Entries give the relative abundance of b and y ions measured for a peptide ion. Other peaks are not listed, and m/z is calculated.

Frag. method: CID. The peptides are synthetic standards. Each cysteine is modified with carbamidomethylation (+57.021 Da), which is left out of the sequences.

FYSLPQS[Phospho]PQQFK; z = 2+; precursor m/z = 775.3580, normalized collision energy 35
1039.461, 100 [y8]
520.234, 29 [y8 2+]
398.171, 19 [b3]
576.776, 17 [y9 2+]
647.351, 17 [y5]
620.292, 13 [y10 2+]
1239.577, 9 [y10]
311.139, 8 [b2]
294.181, 7 [y2]
511.255, 7 [b4]
814.349, 7 [y6]
1152.545, 7 [y9]
736.366, 6 [b6]
471.708, 5 [y7 2+]
1256.535, 5 [b10]
422.240, 4 [y3]
701.824, 4 [y11 2+]
942.408, 4 [y7]
1403.603, 4 [b11]
608.308, 3 [b5]
1128.476, 1 [b9]

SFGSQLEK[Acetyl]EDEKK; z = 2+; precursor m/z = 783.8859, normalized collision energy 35
666.836, 100 [y11 2+]
947.468, 50 [y7]
818.425, 46 [y6]
1060.552, 45 [y8]
710.833, 35 [b12 2+]
648.320, 25 [y5]
638.325, 22 [y10 2+]
740.370, 18 [y12 2+]
919.452, 18 [b8]
1420.659, 18 [b12]
1332.664, 17 [y11]
519.277, 15 [y4]
1292.564, 15 [b11]
1163.521, 14 [b10]
749.346, 13 [b7]
404.250, 10 [y3]
620.304, 10 [b6]
1188.611, 9 [y9]
275.208, 8 [y2]
1048.495, 7 [b9]
594.809, 6 [y9 2+]
292.129, 5 [b3]
1275.643, 5 [y10]
235.108, 4 [b2]
507.220, 4 [b5]
530.780, 3 [y8 2+]
379.161, 2 [b4]
409.716, 2 [y6 2+]
524.751, 2 [b9 2+]
460.230, 1 [b8 2+]

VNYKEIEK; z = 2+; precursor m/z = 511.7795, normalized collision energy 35
809.440, 100 [y6]
462.245, 94 [y7 2+]
646.377, 40 [y5]
214.119, 29 [b2]
876.446, 29 [b7]
389.239, 20 [y3]
634.320, 14 [b5]
405.224, 12 [y6 2+]
747.404, 12 [b6]
923.483, 12 [y7]
377.182, 9 [b3]
518.282, 9 [y4]
276.155, 6 [y2]
147.113, 2 [y1]
505.277, 2 [b4]

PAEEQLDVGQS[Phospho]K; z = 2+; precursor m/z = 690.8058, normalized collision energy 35
642.279, 100 [y11 2+]
598.260, 4 [y5]
668.325, 4 [b6]
783.352, 4 [b7]
499.191, 3 [y4]
542.240, 3 [y9 2+]
606.761, 3 [y10 2+]
713.287, 2 [y6]
882.420, 2 [b8]
298.140, 1 [b3]
427.182, 1 [b4]
555.241, 1 [b5]
826.371, 1 [y7]

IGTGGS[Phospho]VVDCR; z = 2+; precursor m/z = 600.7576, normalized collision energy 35
335.150, 100 [y2]
450.177, 41 [y3]
866.366, 40 [b9]
549.245, 36 [y4]
515.705, 27 [y9 2+]
553.202, 20 [b6]
544.216, 18 [y10 2+]
648.313, 17 [y5]
929.355, 17 [y8]
465.181, 10 [y8 2+]
272.160, 9 [b3]
386.203, 8 [b5]
436.670, 7 [y7 2+]
751.339, 7 [b8]
815.312, 6 [y6]
872.333, 6 [y7]
1026.396, 5 [b10]
175.119, 4 [y1]
1087.424, 3 [y10]
324.660, 2 [y5 2+]
329.182, 2 [b4]
1030.402, 1 [y9]

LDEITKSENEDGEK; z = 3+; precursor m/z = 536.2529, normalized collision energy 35
689.820, 100 [y12 2+]
747.334, 39 [y13 2+]
625.299, 30 [y11 2+]
568.757, 28 [y10 2+]
691.289, 15 [y6]
229.118, 13 [b2]
358.161, 6 [b3]
518.233, 6 [y9 2+]
471.245, 3 [b4]
333.177, 2 [y3]
448.204, 2 [y4]
454.186, 2 [y8 2+]
458.735, 2 [b8 2+]
907.364, 2 [y8]

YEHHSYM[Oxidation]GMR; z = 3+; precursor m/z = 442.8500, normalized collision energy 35
517.718, 100 [y8 2+]
510.216, 41 [y4]
293.113, 25 [b2]
582.240, 25 [y9 2+]
363.181, 24 [y3]
409.167, 20 [b6 2+]
482.685, 15 [b7 2+]
380.659, 12 [y6 2+]
760.312, 12 [y6]
327.635, 11 [b5 2+]
449.189, 11 [y7 2+]
511.195, 9 [b8 2+]
567.231, 9 [b4]
337.143, 7 [y5 2+]
673.280, 7 [y5]
284.119, 4 [b4 2+]
654.263, 4 [b5]
175.119, 3 [y1]
255.612, 3 [y4 2+]
576.716, 3 [b9 2+]
897.371, 3 [y7]
817.326, 1 [b6]

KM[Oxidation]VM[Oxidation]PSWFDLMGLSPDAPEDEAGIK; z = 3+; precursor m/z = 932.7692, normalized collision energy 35
1141.537, 100 [y11]
828.385, 91 [b14 2+]
784.869, 39 [b13 2+]
1228.569, 36 [y12]
858.420, 31 [y8]
571.272, 22 [y11 2+]
969.944, 17 [b17 2+]
614.788, 13 [y12 2+]
1325.597, 12 [b24 2+]
699.816, 10 [b11 2+]
1398.675, 9 [y14]
728.327, 7 [b12 2+]
1044.484, 6 [y10]
1655.763, 6 [b14]
522.241, 5 [b4]
892.406, 5 [b7]
1240.545, 5 [b22 2+]
765.361, 4 [y15 2+]
876.912, 4 [b15 2+]
1568.731, 4 [b13]
632.325, 3 [y6]
634.296, 3 [b10 2+]
761.368, 3 [y7]
1140.505, 3 [b20 2+]
1154.501, 3 [b9]
1269.055, 3 [b23 2+]
1341.653, 3 [y13]
388.255, 2 [y4]
517.298, 2 [y5]
522.746, 2 [y10 2+]
671.330, 2 [y13 2+]
706.326, 2 [b6]
879.417, 2 [y17 2+]
1018.470, 2 [b18 2+]
1039.474, 2 [b8]
1045.991, 2 [y19 2+]
1082.991, 2 [b19 2+]
1138.033, 2 [y21 2+]
1205.026, 2 [b21 2+]
1211.551, 2 [y22 2+]
1267.585, 2 [b10]
1455.647, 2 [b12]
375.206, 1 [b3]
821.903, 1 [y16 2+]
952.951, 1 [y18 2+]
1261.085, 1 [y23 2+]